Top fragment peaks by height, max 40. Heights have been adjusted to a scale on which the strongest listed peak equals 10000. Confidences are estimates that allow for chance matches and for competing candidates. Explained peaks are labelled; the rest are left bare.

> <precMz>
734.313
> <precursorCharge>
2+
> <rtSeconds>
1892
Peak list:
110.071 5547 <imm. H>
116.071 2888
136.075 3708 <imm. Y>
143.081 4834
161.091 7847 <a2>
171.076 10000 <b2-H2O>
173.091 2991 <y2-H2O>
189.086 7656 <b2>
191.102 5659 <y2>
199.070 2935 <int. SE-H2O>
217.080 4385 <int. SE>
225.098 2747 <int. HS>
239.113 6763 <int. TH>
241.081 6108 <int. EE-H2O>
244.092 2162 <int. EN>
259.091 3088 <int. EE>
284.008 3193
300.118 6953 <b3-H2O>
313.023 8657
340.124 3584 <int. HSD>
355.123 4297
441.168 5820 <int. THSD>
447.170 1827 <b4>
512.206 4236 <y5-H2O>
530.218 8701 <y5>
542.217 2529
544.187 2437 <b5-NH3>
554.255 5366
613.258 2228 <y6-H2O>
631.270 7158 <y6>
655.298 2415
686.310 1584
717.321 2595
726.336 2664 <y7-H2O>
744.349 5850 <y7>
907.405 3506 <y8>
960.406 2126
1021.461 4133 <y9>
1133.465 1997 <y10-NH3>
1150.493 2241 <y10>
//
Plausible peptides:
- TSEENYLTHSDTA | confident, 99%
Calculated mass: 1466.6161 Da
Intensity explained: 77%
Neutral mass: 1466.611 Da

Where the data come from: The origin of the sample is Homo sapiens. Fragmentation: HCD.